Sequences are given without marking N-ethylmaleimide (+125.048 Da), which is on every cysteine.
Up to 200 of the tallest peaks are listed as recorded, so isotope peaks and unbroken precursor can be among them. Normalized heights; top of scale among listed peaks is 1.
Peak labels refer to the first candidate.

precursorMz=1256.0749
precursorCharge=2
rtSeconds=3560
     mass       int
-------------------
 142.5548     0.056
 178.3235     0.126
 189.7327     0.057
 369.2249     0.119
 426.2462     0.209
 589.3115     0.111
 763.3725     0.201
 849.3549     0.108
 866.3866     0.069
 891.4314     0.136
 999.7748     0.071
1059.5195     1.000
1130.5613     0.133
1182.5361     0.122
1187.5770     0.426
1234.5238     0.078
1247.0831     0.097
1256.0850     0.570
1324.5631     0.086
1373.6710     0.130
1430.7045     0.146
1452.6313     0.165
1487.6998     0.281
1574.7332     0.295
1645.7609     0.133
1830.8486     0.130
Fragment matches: 369.2249 y3 +PPR, 426.2462 y4 +G, 589.3115 y5 +Y, 763.3725 y7 +SS, 891.4314 y8 +Q, 1059.5195 y10 +PA, 1130.5613 y11 +A, 1187.5770 y12 +G, 1373.6710 y13 +W, 1487.6998 y15 +GG, 1574.7332 y16 +S, 1645.7609 y17 +A, 1830.8486 y20 +GGA, 1182.5361 y26++, 866.3866 b10, 1324.5631 b15, 1452.6313 b17 +GA, 849.3549 b10-NH3, 1247.0831 precursor-H2O++
Top candidate: FAGGNSFGGAASGGWGAPAQSSYGPPR [secure, 99%]
Modified residues: none; Elemental formula: C111H155N33O35; Calculated monoisotopic mass: 2510.1363 Da; Error: -0.4 ppm; From protein: RNA helicase (FGENESH: predicted gene_2.381, A0A0K3CDW2); Position in protein: 606-632; Organism: Rhodotorula toruloides; Order not shown by the fragments: A2-F7, G8-A10, P18-A19, P25-R27

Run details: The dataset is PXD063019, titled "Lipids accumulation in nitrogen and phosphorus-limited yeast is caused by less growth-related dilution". Species listed for the study: Yarrowia lipolytica and Rhodotorula toruloides. Sample conditions: strain: IFO0880; material: cells; method: label-free data-dependent acquisition, Orbitrap Fusion Lumos. The digest was prepared with trypsin. The data were collected using HCD fragmentation.